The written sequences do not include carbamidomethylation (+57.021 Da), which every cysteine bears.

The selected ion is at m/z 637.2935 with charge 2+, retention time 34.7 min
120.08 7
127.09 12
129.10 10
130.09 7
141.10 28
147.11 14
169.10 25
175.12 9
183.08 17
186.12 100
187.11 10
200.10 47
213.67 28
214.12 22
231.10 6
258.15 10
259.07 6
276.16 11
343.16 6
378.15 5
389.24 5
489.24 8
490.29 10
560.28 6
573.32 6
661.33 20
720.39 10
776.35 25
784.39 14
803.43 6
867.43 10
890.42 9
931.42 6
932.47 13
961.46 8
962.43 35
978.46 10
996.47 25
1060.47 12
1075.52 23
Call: NVEM[+15.9949]FM[+15.9949]TIEK
Confidence in the match: 99%
Formula: C54H88N12O19S2
Share of listed intensity explained: 45%
Bonds covered: 7 of 9
Stretches of unproven order: N1-V2, F5-M6
Peak labels: y1 147.11 | y2 276.16 | y3 389.24 | y4 490.29 | y6 784.39 | y7 931.42 | y8 1060.47 | b2 214.12 | b3 343.16 | y1-H2O 129.10 | y1-NH3 130.09 | y2-H2O 258.15 | y5-CH4SO 573.32 | y6-CH4SO 720.39 | y7-CH4SO 867.43 | y8-CH4SO 996.47 | a2 186.12 | immonium F 120.08

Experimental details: Conditions of this sample: material: SDS-PAGE gel band of immunoprecipitate; treatment: immunoprecipitation with monoclonal antibody; extract: antibody pull-down, in-gel digest. Enzyme: trypsin. The spectra were recorded with HCD fragmentation.